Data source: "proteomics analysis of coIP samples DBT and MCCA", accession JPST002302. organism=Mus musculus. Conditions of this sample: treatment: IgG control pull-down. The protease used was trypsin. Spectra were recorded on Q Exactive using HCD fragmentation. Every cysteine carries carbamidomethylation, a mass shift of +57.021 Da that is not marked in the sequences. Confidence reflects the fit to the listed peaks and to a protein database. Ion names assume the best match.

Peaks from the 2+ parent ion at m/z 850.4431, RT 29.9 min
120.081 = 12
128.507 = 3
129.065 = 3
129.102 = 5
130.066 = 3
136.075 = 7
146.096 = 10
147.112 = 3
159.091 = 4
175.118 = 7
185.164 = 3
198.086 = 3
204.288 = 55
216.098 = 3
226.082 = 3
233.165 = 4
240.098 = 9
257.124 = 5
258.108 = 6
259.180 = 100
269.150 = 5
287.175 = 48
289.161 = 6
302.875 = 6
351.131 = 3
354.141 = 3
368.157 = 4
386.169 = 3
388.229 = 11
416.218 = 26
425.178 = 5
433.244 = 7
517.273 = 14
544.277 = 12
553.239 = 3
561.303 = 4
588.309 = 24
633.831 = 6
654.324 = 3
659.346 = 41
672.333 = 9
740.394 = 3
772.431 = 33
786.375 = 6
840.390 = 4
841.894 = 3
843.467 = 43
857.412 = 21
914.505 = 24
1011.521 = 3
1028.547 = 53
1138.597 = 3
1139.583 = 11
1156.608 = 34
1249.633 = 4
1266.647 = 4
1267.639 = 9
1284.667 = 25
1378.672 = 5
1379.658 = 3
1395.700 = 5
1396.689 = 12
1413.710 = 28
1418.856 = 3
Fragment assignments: 259.180: a2, 1028.547: y10, 287.175: b2, 843.467: y8, 659.346: y6, 1156.608: y11, 772.431: y7, 1413.710: y13, 416.218: b3, 1284.667: y12, 588.309: y5, 914.505: y9, 857.412: b7, 517.273: y4, 544.277: b4, 120.081: imm(F), 1396.689: y13-NH3, 1139.583: y11-NH3, 388.229: y3, 146.096: a1, 1267.639: y12-NH3, 672.333: b5, 240.098: int(EQ-H2O), 175.118: y1, 633.831: y12-H2O^2, 786.375: b6, 258.108: int(EQ), 289.161: y2, 257.124: int(QQ), 1395.700: y13-H2O, 840.390: b7-NH3, 368.157: int(EQQ-H2O), 1266.647: y12-H2O, 1138.597: y11-H2O, 1011.521: y10-NH3, 386.169: int(EQQ), 654.324: b5-H2O
Sequence: (+26.02)-FLEQQNAALAAEVNR, probability 75%